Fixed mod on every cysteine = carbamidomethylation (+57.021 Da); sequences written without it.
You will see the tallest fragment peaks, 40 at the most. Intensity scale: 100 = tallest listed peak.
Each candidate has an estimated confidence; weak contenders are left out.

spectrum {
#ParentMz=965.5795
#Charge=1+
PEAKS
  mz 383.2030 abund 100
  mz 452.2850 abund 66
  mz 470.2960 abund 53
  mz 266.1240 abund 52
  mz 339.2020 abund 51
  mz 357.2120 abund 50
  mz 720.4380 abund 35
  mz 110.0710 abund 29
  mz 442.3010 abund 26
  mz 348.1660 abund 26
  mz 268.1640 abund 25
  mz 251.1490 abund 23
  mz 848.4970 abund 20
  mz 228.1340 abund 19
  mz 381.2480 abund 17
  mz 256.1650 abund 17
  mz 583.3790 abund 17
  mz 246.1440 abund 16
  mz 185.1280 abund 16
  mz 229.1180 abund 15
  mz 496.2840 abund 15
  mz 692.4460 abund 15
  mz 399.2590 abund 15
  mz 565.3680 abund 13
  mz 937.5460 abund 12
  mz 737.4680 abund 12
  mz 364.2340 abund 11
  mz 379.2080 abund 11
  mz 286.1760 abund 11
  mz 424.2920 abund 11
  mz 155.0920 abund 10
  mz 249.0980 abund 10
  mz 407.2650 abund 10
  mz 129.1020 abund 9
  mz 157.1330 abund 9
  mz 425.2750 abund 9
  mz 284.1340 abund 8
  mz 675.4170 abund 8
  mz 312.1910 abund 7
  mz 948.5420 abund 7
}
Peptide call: ALATLIHQV (prob. 99%)
Chemical formula: C44H76N12O12; Theoretical neutral mass: 964.5706 Da; Mass error: +1.7 ppm; Cleavages seen: 7 of 8; Protein match: COP9 signalosome complex subunit 7a (COPS7A, Q9UBW8); Neutral mass: 964.572 Da
Annotation: 110.0710 imm H; 157.1330 a2; 185.1280 b2; 228.1340 y2-H2O; 246.1440 y2; 251.1490 int. IH; 256.1650 b3; 266.1240 int. HQ; 268.1640 int. LAT-H2O; 286.1760 int. LAT; 339.2020 b4-H2O; 357.2120 b4; 364.2340 int. LIH; 379.2080 int. IHQ; 383.2030 y3; 399.2590 int. LATL; 442.3010 a5; 452.2850 b5-H2O; 470.2960 b5; 496.2840 y4; 565.3680 b6-H2O; 583.3790 b6; 692.4460 a7; 720.4380 b7; 848.4970 b8; 948.5420 prec-NH3

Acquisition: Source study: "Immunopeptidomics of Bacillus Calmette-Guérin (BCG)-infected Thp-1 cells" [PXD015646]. Sample conditions: organism: Homo sapiens infected with Mycobacterium bovis BCG; strain: THP-1; material: macrophage-like cells (PMA-differentiated); treatment: infection with BCG-GFP; extract: HLA class I-bound peptides (W6/32 immunoprecipitation); fraction: pooled even HPLC fractions. The peptides were not produced by a protease digestion step. Data acquired on Orbitrap Fusion Lumos.